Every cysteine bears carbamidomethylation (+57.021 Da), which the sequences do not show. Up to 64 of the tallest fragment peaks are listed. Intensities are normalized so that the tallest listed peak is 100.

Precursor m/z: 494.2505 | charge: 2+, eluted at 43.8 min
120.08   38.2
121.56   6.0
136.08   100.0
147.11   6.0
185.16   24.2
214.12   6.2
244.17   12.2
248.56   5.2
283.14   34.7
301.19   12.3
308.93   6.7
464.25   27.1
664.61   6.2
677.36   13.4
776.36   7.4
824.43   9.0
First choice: YFNVYGPK (high)
PTMs: none | Formula: C49H66N10O12 | Backbone bonds with an ion: 6 of 7 | Protein: NAD-dependent dehydratase (BKP66_08810, A0AAP7N7X7) | Position in protein: 160-167 | Species: Bacillus amyloliquefaciens
Fragment assignments: immonium F (120.08), immonium Y (136.08), y1 (147.11), int NV (214.12), y2 (244.17), a2 (283.14), y3 (301.19), y4 (464.25), y6 (677.36), y7 (824.43)

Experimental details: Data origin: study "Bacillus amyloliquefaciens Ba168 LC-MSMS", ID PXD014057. Sample origin: Bacillus amyloliquefaciens. Shotgun proteomic profiling of the secreted proteins of the biocontrol strain Bacillus amyloliquefaciens Ba168 to identify antimicrobial proteins active against apple blue mold (Penicillium expansum). A single culture supernatant protein sample was analysed; no comparative groups. Culture supernatant proteins precipitated with ammonium sulfate, FASP digestion with trypsin, C18 desalting; nanoLC-MS/MS on C18 (60 min gradient) with Q Exactive, positive mode, data-dependent top10 HCD. Experimental condition: strain: Ba168 (CGMCC 6462); material: culture supernatant proteins; medium: inorganic nitrogen medium (glucose, ammonium sulfate); time: 72 h; extract: ammonium sulfate precipitate, tryptic digest. Digestion enzyme: trypsin. The instrument used was Q Exactive.